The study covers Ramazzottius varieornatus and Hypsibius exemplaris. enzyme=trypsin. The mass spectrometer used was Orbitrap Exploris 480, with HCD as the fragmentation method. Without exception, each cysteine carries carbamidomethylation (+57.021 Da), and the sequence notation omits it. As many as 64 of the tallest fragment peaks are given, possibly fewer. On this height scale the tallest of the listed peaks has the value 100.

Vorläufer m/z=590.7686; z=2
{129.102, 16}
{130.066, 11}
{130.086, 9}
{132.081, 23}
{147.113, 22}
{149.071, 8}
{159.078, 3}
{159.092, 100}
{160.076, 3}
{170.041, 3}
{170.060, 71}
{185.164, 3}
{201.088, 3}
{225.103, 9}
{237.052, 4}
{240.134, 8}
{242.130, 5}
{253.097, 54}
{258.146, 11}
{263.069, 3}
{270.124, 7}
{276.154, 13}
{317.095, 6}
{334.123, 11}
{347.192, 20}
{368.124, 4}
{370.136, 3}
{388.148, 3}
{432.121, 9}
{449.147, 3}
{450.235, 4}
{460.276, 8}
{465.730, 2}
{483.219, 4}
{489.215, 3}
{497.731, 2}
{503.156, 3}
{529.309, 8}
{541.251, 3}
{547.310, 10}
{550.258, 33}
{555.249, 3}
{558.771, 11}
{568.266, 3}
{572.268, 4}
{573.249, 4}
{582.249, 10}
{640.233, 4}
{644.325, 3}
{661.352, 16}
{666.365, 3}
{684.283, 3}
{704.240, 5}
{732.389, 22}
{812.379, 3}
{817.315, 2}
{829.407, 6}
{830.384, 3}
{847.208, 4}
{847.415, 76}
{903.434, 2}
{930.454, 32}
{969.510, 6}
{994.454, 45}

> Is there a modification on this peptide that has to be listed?
Yes (oxidation on M2).

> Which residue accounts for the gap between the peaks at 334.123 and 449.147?
The interval measures 115.024 and matches aspartate (D), residue mass 115.027.

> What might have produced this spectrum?
WM[+15.9949]DANSLAEK, probability 0.99

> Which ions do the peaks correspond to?
y1-H2O 129.102, y1-NH3 130.086, y1 147.113, immonium W 159.092, int AE 201.088, y2-H2O 258.146, int M[+15.9949]D 263.069, b2-CH4SO 270.124, y2 276.154, b2 334.123, y3 347.192, int DANS 388.148, b3 449.147, y4 460.276, y9-CH4SO++ 465.730, y9-NH3++ 489.215, y9++ 497.731, y5 547.310, p-CH4SO++ 558.771, p-NH3++ 582.249, y6-NH3 644.325, y6 661.352, b6-NH3 704.240, y7 732.389, b7-NH3 817.315, y8-H2O 829.407, y8-NH3 830.384, y8 847.415, y9-CH4SO 930.454, y9 994.454

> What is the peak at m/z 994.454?
The peak at m/z 994.454 is assigned to y9, which represents the last 9 residues (MDANSLAEK), charge 1+.